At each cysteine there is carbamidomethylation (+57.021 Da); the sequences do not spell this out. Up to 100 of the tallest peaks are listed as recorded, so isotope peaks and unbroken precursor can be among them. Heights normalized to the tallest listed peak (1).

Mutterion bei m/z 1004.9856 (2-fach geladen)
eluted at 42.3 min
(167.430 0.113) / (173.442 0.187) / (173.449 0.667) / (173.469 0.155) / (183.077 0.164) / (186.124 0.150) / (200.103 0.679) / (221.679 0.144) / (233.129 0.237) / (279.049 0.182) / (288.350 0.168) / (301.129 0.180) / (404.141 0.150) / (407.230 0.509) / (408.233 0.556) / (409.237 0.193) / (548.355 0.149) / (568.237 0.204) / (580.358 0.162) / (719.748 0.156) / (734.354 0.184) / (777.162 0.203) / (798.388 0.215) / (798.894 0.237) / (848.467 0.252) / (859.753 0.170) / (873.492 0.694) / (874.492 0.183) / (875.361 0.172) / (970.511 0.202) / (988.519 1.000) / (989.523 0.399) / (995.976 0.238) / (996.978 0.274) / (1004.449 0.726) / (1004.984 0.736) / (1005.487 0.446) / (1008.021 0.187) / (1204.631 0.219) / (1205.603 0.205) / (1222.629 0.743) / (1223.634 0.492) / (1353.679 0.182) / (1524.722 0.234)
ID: AQVDAGNMPHDRQVGQTGK, probability 90%
Molecular formula: C81H133N29O29S
Monoisotopic mass: 2007.9545 Da
Error: +1.1 ppm
Intensity explained: 56%
Backbone bonds with an ion: 8 of 18
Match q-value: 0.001
Protein: Electron transfer flavoprotein FAD-binding domain protein (etfA, D5RDU7)
Residues: 304-322
Organism: Fusobacterium nucleatum
Stretches of unproven order: A1-Q2, V3-D4, P9-H10, R12-K19
Assigned peaks: 183.077 (b_2-NH3+), 186.124 (y_2-H2O+), 200.103 (b_2+), 734.354 (y_13++), 798.388 (y_15++), 798.894 (y_15++ iso1), 873.492 (y_8+), 874.492 (y_8+ iso1), 970.511 (y_9-H2O+), 988.519 (y_9+), 989.523 (y_9+ iso1), 995.976 (p-H2O++), 1004.984 (p++), 1005.487 (p++ iso1), 1204.631 (y_11-H2O+), 1205.603 (y_11-NH3+), 1222.629 (y_11+), 1223.634 (y_11+ iso1), 1353.679 (y_12+), 1524.722 (y_14+)

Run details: This one is from Fusobacterium nucleatum subsp. nucleatum ATCC 23726. Conditions of this sample: strain: ATCC 23726; material: cells; genome: NZ_CP028109.1. Proteins were subjected to digestion with trypsin. The measurements used Orbitrap Fusion as the mass spectrometer and HCD for fragmentation.